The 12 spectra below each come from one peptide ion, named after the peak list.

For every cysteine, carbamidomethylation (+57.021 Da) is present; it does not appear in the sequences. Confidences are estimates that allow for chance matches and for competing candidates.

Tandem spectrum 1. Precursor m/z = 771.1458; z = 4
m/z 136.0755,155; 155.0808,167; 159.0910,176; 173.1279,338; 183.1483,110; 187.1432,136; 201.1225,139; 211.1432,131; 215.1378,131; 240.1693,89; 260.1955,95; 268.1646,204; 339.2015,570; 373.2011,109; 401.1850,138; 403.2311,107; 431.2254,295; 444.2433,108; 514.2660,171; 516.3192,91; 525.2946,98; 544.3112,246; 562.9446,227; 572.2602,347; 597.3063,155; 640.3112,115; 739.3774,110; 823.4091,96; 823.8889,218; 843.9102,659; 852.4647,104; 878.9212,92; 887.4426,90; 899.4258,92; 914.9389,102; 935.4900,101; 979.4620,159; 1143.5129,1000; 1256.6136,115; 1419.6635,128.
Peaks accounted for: y4 (444.2433), y10 (1143.5129), y10++ (572.2602), y12 +YI (1419.6635), y15++ +PGI (843.9102), y15+++ (562.9446), b2 +SL (201.1225), a2 (173.1279), internal PG (155.0808), internal LP-CO (183.1483), internal IT-CO (187.1432), internal LP (211.1432), internal IT (215.1378), internal PGI (268.1646), internal PLQ (339.2015), internal PGM[+15.9949]V (401.1850), internal PGIY (431.2254), internal PGM[+15.9949]VI (514.2660), internal PGIYI (544.3112), internal PLQPGM[+15.9949] (640.3112), imm(Y) (136.0755)
Peptide matches:
1. SLPLQPGM[+15.9949]VITIEPGIYIPEDDKDAPEK (90%)
Calculated monoisotopic mass: 3080.5628 Da
Precursor mass error: -2.8 ppm
Taxon: Homo sapiens

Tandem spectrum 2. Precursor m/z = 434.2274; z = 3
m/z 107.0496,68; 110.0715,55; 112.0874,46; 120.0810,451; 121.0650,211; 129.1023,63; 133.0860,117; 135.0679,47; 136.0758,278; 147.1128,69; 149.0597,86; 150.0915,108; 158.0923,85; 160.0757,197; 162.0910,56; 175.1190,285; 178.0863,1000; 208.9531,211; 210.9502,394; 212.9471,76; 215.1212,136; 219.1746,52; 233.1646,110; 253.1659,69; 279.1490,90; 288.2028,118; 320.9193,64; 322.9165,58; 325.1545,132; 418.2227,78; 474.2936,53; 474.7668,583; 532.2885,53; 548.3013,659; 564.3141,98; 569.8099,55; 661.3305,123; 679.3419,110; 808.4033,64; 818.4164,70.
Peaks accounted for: y1 +R (175.1190), y2 +L (288.2028), y4 +EF (564.3141), y5 +D (679.3419), y6++ +R (418.2227), y7++ +I (474.7668), y8++ +F (548.3013), y1-NH3 (158.0923), y5-H2O (661.3305), y6-NH3 (818.4164), a1 (178.0863), a2 (325.1545), internal FIRD (532.2885), imm(R-NH3) (112.0874), imm(F) (120.0810), imm(Y) (136.0758)
Peptide matches:
1. [+42.0106]-YFIRDEFLR (99%)
Calculated monoisotopic mass: 1299.6612 Da
Precursor mass error: -0.6 ppm
Taxon: Homo sapiens

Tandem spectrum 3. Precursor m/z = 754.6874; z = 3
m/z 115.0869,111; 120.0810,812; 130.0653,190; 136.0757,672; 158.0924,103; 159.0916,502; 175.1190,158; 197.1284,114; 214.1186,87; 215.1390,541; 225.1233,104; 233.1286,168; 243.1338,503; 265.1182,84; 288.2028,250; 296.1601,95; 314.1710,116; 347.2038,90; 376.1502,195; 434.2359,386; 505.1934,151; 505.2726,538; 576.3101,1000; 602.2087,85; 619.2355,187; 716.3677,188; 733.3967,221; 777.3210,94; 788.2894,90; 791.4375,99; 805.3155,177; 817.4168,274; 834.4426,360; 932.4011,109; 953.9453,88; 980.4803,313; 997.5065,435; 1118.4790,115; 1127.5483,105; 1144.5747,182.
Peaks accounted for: y1 +R (175.1190), y3 +TA (347.2038), y4 +S (434.2359), y5 +A (505.2726), y6 +A (576.3101), y7 +R[+0.9840] (733.3967), y8 +T (834.4426), y9 +Y (997.5065), y10 +F (1144.5747), b2 +EL (243.1338), b3 +A (314.1710), b8 (932.4011), b9 +W (1118.4790), y1-NH3 (158.0924), y7-NH3 (716.3677), y8-NH3 (817.4168), y9-NH3 (980.4803), y10-NH3 (1127.5483), b2-H2O (225.1233), b3-H2O (296.1601), a2 (215.1390), internal YT (265.1182), internal PYD (376.1502), internal PYDE (505.1934), internal PYDEN (619.2355), internal PYDENW (805.3155), imm(F) (120.0810), imm(Y) (136.0757), imm(W) (159.0916)
Peptide matches:
1. ELAPYDENWFYTR[+0.9840]AASTAR (99%)
Calculated monoisotopic mass: 2261.0389 Da
Precursor mass error: +0.6 ppm
Taxon: Homo sapiens

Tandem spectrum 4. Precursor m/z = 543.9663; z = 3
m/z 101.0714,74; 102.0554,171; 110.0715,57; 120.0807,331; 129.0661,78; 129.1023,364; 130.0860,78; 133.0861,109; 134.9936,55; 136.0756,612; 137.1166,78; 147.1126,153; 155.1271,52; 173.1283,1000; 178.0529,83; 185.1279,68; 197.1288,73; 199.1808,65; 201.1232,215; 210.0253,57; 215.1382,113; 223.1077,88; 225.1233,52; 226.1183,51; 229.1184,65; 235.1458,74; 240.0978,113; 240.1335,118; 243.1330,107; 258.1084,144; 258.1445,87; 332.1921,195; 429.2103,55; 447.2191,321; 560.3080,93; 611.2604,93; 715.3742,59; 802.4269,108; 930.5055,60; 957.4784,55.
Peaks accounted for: y1 +K (147.1126), y3 +GQ (332.1921), y4 +N[+0.9840] (447.2191), y5 +L (560.3080), y7 +EL (802.4269), y12++ (715.3742), b2 +SI (201.1232), b8 (957.4784), y1-H2O (129.1023), y1-NH3 (130.0860), y2-NH3 (258.1445), y4-H2O (429.2103), a2 (173.1283), internal IE-CO (215.1382), internal IE-H2O (225.1233), internal LN[+0.9840] (229.1184), internal EQ-H2O (240.0978), internal IE (243.1330), internal EQ (258.1084), imm(Q) (101.0714), imm(E) (102.0554)
Peptide matches:
1. SIEQLEKELLN[+0.9840]GQK (99%)
Calculated monoisotopic mass: 1628.8621 Da
Precursor mass error: +9.2 ppm
Taxon: Homo sapiens

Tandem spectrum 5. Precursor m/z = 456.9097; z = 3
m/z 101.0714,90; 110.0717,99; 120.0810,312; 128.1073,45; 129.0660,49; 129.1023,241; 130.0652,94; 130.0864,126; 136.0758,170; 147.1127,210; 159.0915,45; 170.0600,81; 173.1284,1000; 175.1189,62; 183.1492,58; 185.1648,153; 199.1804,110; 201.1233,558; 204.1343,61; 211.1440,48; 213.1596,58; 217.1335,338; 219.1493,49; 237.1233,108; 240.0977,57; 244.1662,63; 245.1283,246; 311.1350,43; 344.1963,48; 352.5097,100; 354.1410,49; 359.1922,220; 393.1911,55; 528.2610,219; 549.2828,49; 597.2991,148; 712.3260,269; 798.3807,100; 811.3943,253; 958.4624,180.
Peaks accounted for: y1 +K (147.1127), y3 +PD (359.1922), y5 +TH (597.2991), y6 +N[+0.9840] (712.3260), y7 +V (811.3943), y8 +F (958.4624), y9++ +P (528.2610), y9+++ (352.5097), b2 +TV (201.1233), y1-H2O (129.1023), y1-NH3 (130.0864), a2 (173.1284), internal LP-CO (183.1492), internal VL-CO (185.1648), internal LP (211.1440), internal VL (213.1596), internal PF-CO (217.1335), internal PF (245.1283), internal PFV (344.1963), internal N[+0.9840]TH (354.1410), imm(H) (110.0717), imm(F) (120.0810)
Peptide matches:
1. TVLPFVN[+0.9840]THPDK (99%)
Calculated monoisotopic mass: 1367.7085 Da
Precursor mass error: -0.9 ppm
Taxon: Homo sapiens

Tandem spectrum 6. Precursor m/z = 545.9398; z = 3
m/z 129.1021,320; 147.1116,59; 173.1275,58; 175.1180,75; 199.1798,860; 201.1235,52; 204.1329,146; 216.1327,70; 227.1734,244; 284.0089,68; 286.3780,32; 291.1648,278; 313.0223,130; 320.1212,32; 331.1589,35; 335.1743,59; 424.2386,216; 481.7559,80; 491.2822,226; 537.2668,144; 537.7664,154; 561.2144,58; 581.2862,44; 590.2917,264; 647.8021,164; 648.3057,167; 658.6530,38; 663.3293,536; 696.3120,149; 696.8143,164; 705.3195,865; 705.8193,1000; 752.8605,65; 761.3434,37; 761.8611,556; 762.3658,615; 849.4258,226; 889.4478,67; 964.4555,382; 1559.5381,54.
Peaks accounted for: y1 +K (147.1116), y2 +G (204.1329), y3 +S (291.1648), y5 +SL (491.2822), y7 +GD (663.3293), y9 +SV (849.4258), y10 +D (964.4555), y12++ +SK (590.2917), y13++ +D (647.8021), y14++ +D (705.3195), y15++ +L (761.8611), b2 +IL (227.1734), y1-H2O (129.1021), y11-H2O++ (537.7664), y12-H2O++ (581.2862), y14-H2O++ (696.3120), y14-NH3++ (696.8143), y15-H2O++ (752.8605), a2 (199.1798), internal SL-CO (173.1275), internal SL (201.1235), internal SK (216.1327), internal DSK (331.1589), y13++ isotope (648.3057), y14++ isotope (705.8193), y15++ isotope (762.3658)
Peptide matches:
1. ILDDSKDSVGDSLSGK (99%)
Calculated monoisotopic mass: 1634.7999 Da
Precursor mass error: -1.4 ppm
Taxon: Homo sapiens

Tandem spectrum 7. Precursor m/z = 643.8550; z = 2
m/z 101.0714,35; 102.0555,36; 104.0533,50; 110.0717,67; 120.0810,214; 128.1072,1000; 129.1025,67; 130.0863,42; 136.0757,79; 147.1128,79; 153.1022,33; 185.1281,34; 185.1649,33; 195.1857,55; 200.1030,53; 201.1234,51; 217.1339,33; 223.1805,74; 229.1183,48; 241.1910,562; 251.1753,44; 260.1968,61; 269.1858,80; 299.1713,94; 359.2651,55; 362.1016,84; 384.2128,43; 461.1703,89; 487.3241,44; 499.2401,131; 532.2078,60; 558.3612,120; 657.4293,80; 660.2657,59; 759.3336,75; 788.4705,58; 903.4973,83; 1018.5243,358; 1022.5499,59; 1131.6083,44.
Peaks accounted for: y1 +K (147.1128), y2 +L (260.1968), y3 +V (359.2651), y4 +Q (487.3241), y5 +A (558.3612), y6 +V (657.4293), y7 +M (788.4705), y8 +D (903.4973), y9 +D (1018.5243), y10 +I (1131.6083), b2 +[+42.0106]-LI (269.1858), b3 +D (384.2128), b4 +D (499.2401), y1-H2O (129.1025), y1-NH3 (130.0863), b2-H2O (251.1753), a1 (128.1072), a2 (241.1910), internal AQ (200.1030), internal ID-CO (201.1234), internal ID (229.1183), internal VAQ (299.1713), internal DDM (362.1016), internal DDMV (461.1703), imm(Q) (101.0714), imm(M) (104.0533)
Peptide matches:
1. [+42.0106]-LIDDMVAQVLK (99%)
Calculated monoisotopic mass: 1285.6952 Da
Precursor mass error: +0.2 ppm
Taxon: Homo sapiens

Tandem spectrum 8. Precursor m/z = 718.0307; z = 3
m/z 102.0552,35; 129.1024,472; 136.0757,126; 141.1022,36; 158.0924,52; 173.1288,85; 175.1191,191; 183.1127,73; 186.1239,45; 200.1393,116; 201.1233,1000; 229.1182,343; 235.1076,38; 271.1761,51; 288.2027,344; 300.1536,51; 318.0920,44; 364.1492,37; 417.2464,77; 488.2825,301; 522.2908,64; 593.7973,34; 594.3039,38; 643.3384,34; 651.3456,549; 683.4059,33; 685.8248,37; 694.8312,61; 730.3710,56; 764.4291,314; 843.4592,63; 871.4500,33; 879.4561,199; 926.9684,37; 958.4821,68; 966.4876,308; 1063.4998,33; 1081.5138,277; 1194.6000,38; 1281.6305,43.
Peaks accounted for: y1 +R (175.1191), y2 +L (288.2027), y3 +E (417.2464), y4 +A (488.2825), y5 +Y (651.3456), y6 +L (764.4291), y7 +D (879.4561), y8 +S (966.4876), y9 +D (1081.5138), y10 +L (1194.6000), y11 +S (1281.6305), y16++ (926.9684), b2 +N[+0.9840]L (229.1182), b3 +A (300.1536), b8 (871.4500), b9 +S (958.4821), b11++ +LD (593.7973), b13++ +SD (694.8312), y1-NH3 (158.0924), y2-NH3 (271.1761), y9-H2O (1063.4998), b13-H2O++ (685.8248), a2 (201.1233), a8 (843.4592), internal KG (186.1239), internal AK (200.1393), internal YA (235.1076), internal DSD (318.0920), internal YAE (364.1492), imm(E) (102.0552), imm(Y) (136.0757), b11++ isotope (594.3039)
Peptide matches:
1. N[+0.9840]LAKGKEESLDSDLYAELR (99%)
Calculated monoisotopic mass: 2151.0695 Da
Precursor mass error: +0.3 ppm
Taxon: Homo sapiens

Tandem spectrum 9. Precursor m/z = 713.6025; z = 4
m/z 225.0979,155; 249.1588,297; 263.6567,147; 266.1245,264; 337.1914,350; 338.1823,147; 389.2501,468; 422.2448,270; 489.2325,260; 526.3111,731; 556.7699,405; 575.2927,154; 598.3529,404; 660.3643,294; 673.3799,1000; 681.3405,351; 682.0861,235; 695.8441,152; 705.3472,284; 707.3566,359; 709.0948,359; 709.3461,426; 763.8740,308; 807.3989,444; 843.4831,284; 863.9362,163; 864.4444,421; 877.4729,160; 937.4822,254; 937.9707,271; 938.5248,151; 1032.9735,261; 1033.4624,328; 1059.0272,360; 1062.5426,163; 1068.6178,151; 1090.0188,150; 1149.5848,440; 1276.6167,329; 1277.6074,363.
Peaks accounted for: y3 +LTR (389.2501), y4 +H (526.3111), y4++ (263.6567), y5 +F (673.3799), y5++ (337.1914), y7 +GI (843.4831), y7++ (422.2448), y11 (1276.6167), y13++ +HI (763.8740), y14++ +S (807.3989), y15++ +L (863.9362), y16++ +F (937.4822), y25++++ (681.3405), b3 +GAH (266.1245), b11++ (489.2325), b21++ (1032.9735), precursor-NH3++++ (709.0948), internal SH (225.0979), internal LSH (338.1823), precursor-NH3++++ isotope (709.3461), y15++ isotope (864.4444)
Peptide matches:
1. GAHNGQGLGNAFLSHISACDGIFHLTR at M+1 (90%)
Calculated monoisotopic mass: 2849.3780 Da
Taxon: Homo sapiens

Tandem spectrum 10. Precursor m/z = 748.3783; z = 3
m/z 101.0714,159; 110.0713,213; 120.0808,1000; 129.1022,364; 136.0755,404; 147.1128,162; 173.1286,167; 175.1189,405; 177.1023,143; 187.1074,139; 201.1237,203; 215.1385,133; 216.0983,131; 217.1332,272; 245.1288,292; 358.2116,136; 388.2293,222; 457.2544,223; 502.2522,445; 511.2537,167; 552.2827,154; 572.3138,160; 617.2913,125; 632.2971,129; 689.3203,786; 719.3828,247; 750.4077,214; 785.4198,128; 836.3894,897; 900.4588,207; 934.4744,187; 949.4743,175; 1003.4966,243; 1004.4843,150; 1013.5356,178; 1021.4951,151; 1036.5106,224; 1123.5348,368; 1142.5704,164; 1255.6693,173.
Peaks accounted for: y1 +R (175.1189), y3 +NV (388.2293), y5 +ED (632.2971), y6 +G (689.3203), y7 +F (836.3894), y8 +L (949.4743), y9 +S (1036.5106), y10 +S (1123.5348), b5 (572.3138), b6 +F (719.3828), b8 +SQ (934.4744), b9 +S (1021.4951), b9++ (511.2537), b9-H2O (1003.4966), b9-NH3 (1004.4843), b9-H2O++ (502.2522), b10-NH3++ (552.2827), internal TV-CO (173.1286), internal SV (187.1074), internal TV (201.1237), internal NT (216.0983), imm(Q) (101.0714), imm(F) (120.0808)
Peptide matches:
1. RTVNTFSQSVSSLFGEDNVR (90%)
Calculated monoisotopic mass: 2242.0978 Da
Precursor mass error: +6.8 ppm
Taxon: Homo sapiens

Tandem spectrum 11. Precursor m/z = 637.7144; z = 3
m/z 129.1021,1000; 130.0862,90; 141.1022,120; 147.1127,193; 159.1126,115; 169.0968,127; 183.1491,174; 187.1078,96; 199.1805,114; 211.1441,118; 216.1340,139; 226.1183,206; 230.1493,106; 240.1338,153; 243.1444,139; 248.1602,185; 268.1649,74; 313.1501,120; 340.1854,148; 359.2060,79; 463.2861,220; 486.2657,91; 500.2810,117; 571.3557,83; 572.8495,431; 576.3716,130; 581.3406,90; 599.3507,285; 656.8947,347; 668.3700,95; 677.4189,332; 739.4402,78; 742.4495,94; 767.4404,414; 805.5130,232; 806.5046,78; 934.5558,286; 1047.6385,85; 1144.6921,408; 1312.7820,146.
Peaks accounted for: y1 +K (147.1127), y2 +T (248.1602), y4 +SK (463.2861), y5 +I (576.3716), y6 +T (677.4189), y7 +K (805.5130), y8 +E (934.5558), y9 +I (1047.6385), y10 +P (1144.6921), y10++ (572.8495), y12 +PA (1312.7820), y12++ (656.8947), b2 +VS (187.1078), b5 +NKG (486.2657), b6 +L (599.3507), b8 +PA (767.4404), y1-H2O (129.1021), y1-NH3 (130.0862), y2-H2O (230.1493), b2-H2O (169.0968), b6-H2O (581.3406), a2 (159.1126), a6 (571.3557), a8 (739.4402), internal LP-CO (183.1491), internal LP (211.1441), internal SK (216.1340), internal NK (243.1444), internal GLP (268.1649), internal PIE (340.1854)
Peptide matches:
1. VSNKGLPAPIEKTISKTK (99%)
Calculated monoisotopic mass: 1910.1201 Da
Precursor mass error: +0.7 ppm
Taxon: Homo sapiens

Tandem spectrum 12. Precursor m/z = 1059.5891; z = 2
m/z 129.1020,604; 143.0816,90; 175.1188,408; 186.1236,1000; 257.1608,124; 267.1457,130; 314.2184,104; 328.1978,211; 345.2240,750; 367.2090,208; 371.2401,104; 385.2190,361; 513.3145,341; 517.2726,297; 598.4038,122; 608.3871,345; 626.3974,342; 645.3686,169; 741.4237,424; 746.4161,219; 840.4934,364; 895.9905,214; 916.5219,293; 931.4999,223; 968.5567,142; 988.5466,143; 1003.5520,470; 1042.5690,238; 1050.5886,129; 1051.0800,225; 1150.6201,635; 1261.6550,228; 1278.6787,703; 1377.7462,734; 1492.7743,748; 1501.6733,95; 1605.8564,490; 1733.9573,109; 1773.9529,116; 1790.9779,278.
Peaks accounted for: y1 +R (175.1188), y3 +AV (345.2240), y5 +GD (517.2726), y6 +K (645.3686), y7 +T (746.4161), y9 +GL (916.5219), y10 +S (1003.5520), y11 +F (1150.6201), y12 +Q (1278.6787), y13 +V (1377.7462), y14 +D (1492.7743), y15 +L (1605.8564), y16 +K (1733.9573), y17 +G (1790.9779), y17++ (895.9905), y19++ +GK (988.5466), b2 +AA (143.0816), b4 +GK (328.1978), b5 +G (385.2190), b6 +K (513.3145), b7 +L (626.3974), b8 +D (741.4237), b9 +V (840.4934), b10 +Q (968.5567), b18 (1773.9529), y2-NH3 (257.1608), y12-NH3 (1261.6550), b5-H2O (367.2090), b7-H2O (608.3871), a7 (598.4038), precursor-H2O++ (1050.5886), precursor-NH3++ (1051.0800), internal GK (186.1236), internal KGK (314.2184), internal GKGK (371.2401)
Peptide matches:
1. AAGKGKLDVQFSGLTKGDAVR (99%)
Calculated monoisotopic mass: 2117.1593 Da
Precursor mass error: +2.1 ppm
Taxon: Homo sapiens

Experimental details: The sample derives from Homo sapiens. Digested with trypsin. Fragmentation by HCD.